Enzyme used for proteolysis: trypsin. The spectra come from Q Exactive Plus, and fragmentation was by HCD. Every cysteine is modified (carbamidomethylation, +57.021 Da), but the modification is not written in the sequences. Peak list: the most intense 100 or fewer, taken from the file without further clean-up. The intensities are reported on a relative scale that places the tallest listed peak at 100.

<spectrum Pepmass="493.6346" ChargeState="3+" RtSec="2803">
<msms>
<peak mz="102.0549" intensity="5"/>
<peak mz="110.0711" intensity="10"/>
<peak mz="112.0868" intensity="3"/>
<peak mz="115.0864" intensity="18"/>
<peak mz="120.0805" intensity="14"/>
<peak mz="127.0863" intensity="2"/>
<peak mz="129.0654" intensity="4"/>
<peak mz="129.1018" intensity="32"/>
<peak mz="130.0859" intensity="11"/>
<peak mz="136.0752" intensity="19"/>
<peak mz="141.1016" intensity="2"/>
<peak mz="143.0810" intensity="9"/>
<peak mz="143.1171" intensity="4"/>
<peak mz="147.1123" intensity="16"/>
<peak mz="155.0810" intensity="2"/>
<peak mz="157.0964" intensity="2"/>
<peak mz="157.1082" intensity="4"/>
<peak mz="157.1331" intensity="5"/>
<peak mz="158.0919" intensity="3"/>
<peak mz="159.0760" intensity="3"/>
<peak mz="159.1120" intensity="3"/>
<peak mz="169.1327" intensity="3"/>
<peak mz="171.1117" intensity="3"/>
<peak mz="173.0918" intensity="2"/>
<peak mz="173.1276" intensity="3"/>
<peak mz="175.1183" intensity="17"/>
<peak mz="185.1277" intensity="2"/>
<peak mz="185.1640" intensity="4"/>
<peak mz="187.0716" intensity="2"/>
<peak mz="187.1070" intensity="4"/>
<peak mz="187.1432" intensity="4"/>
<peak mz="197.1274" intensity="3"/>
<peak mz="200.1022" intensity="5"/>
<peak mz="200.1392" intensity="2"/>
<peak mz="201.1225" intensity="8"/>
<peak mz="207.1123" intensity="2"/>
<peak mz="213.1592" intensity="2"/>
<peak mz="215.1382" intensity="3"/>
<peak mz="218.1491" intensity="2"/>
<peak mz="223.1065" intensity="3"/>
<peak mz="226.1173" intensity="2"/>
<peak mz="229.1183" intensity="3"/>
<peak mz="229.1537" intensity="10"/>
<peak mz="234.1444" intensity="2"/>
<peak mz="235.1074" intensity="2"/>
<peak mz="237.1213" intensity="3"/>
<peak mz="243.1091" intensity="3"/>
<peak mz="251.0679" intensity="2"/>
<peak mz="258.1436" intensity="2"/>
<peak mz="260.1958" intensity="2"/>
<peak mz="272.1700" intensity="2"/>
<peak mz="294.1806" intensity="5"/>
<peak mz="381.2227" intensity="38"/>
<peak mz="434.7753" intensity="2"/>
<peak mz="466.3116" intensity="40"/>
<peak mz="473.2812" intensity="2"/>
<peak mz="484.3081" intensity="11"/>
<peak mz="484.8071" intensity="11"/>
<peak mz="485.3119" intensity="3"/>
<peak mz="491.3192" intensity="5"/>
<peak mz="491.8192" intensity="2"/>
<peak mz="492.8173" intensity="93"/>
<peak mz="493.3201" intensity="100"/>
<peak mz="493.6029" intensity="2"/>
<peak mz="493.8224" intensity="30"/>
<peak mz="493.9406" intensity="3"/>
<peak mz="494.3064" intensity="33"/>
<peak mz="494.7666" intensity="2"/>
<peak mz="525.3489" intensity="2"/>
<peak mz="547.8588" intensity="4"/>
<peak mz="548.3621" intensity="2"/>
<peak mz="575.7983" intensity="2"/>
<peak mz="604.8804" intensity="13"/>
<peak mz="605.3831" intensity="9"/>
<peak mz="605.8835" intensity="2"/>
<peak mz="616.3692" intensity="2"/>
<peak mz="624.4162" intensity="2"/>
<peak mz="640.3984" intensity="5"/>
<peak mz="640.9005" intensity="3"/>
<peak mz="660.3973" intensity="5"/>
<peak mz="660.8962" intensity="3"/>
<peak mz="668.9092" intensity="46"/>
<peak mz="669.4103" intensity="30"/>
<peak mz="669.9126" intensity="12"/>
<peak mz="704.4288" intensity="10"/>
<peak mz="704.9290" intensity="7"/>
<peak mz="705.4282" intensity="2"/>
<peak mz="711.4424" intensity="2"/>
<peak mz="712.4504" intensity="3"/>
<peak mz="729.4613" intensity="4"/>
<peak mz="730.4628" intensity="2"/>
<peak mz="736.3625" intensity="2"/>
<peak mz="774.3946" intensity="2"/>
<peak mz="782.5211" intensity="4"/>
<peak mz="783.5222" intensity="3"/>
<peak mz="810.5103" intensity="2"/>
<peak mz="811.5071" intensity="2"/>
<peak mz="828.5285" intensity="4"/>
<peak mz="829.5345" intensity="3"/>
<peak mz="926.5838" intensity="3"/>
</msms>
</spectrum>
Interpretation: AAGANILRGGVVKPR
Assignment confidence: 99%
Alternatives: none
Modified residues: none
Chemical formula: C64H115N23O17
Neutral mass: 1477.882 Da
Order taken from the database: G9-K13
Matched peaks: 175.12 (y(1)) | 272.17 (y(2)) | 712.45 (y(7)) | 434.78 (y(8)²⁺) | 491.32 (y(9)²⁺) | 547.86 (y(10)²⁺) | 604.88 (y(11)²⁺) | 640.40 (y(12)²⁺) | 668.91 (y(13)²⁺) | 704.43 (y(14)²⁺) | 143.08 (b(2)) | 200.10 (b(3)) | 157.11 (y(1)-H2O) | 158.09 (y(1)-NH3) | 660.40 (y(13)-NH3²⁺) | 115.09 (a(2)) | 243.11 (internal GAN) | 112.09 (imm(R-NH3)) | 491.82 (y(9)²⁺+i) | 548.36 (y(10)²⁺+i) | 605.38 (y(11)²⁺+i) | 605.88 (y(11)²⁺+2i) | 640.90 (y(12)²⁺+i) | 660.90 (y(13)-NH3²⁺+i) | 669.41 (y(13)²⁺+i) | 669.91 (y(13)²⁺+2i) | 704.93 (y(14)²⁺+i) | 705.43 (y(14)²⁺+2i)